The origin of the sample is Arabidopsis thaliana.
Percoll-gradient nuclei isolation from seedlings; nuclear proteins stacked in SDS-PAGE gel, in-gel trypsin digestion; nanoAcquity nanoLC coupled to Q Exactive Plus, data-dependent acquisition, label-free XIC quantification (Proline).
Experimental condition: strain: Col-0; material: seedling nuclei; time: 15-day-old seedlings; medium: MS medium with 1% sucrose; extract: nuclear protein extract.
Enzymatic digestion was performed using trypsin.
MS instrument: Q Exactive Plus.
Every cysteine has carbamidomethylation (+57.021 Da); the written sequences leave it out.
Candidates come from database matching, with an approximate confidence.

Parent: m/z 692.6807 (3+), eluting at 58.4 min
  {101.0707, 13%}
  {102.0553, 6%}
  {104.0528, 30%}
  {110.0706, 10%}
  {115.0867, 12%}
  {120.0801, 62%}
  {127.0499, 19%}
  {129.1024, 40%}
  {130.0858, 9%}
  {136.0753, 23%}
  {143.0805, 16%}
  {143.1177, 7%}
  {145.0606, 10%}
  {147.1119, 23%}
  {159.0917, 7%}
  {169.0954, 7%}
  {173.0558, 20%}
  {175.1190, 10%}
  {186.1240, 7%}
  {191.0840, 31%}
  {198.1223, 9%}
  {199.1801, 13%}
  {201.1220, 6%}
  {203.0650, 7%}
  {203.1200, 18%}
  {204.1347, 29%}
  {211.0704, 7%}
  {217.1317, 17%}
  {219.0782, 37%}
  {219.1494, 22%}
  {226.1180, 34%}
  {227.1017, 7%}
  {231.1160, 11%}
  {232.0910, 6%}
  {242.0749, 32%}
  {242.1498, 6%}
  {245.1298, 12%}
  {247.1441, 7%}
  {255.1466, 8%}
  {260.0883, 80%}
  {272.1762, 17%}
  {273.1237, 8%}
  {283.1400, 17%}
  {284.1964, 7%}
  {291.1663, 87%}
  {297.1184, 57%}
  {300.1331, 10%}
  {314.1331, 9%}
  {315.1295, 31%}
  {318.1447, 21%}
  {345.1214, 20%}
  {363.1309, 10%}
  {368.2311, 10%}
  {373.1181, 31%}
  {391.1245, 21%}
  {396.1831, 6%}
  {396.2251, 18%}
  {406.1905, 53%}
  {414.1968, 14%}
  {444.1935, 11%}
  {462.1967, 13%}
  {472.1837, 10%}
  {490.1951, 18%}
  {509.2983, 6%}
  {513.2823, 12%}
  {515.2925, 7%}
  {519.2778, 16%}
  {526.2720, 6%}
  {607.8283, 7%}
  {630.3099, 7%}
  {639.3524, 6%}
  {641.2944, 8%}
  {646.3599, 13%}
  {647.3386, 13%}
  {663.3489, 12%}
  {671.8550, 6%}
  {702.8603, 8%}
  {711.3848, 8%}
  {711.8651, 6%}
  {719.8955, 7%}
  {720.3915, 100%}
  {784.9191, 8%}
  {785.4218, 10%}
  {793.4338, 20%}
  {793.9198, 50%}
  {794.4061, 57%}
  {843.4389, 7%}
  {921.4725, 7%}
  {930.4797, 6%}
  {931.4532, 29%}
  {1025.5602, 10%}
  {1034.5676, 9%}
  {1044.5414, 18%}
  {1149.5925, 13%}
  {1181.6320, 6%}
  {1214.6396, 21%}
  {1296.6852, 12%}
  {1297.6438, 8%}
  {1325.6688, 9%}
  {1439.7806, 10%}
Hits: {"GDSMVFPQGLLHFQLN(+0.98)SGK": 0.99}
Modified residues: deamidation on N16 | Calculated monoisotopic mass: 2075.0146 Da | Mass error: +2.7 ppm | Share of listed intensity explained: 70% | Neutral mass: 2075.020 Da
Assignments: y13²⁺ (720.39) | y3 (291.17) | b3 (260.09) | imm F (120.08) | y7 (794.41) | y4 (406.19) | y14²⁺ (793.92) | y1-H2O (129.10) | int(SM) (219.08) | int(PQ) (226.12) | b3-H2O (242.07) | int(SM-CO) (191.08) | b4-H2O (373.12) | imm M (104.05) | y8 (931.45) | y2 (204.13) | y1 (147.11) | int(VF-CO) (219.15) | y11 (1214.64) | b4 (391.12) | b2 (173.06) | b5 (490.20) | y9 (1044.54) | int(PQGL) (396.23) | int(MV-CO) (203.12) | int(FP-CO) (217.13) | int(PQG) (283.14) | y5 (519.28) | imm Q (101.07) | y6 (647.34) | y12-NH3²⁺ (663.35) | int(FP) (245.13) | int(MV) (231.12) | b5-H2O (472.18) | imm H (110.07) | a4 (363.13) | a2 (145.06) | y13 (1439.78) | y14-NH3²⁺ (785.42) | y1-NH3 (130.09) | int(PQ-CO) (198.12) | y12-NH3 (1325.67) | y13-H2O²⁺ (711.38) | y14-H2O²⁺ (784.92) | y15²⁺ (843.44) | y6-NH3 (630.31) | int(GLL) (284.20) | int(DS) (203.07) | y11²⁺ (607.83) | int(VF) (247.14) | y2-H2O (186.12) | y13-NH3²⁺ (711.87) | y12²⁺ (671.86) | a3 (232.09) | int(QL) (242.15)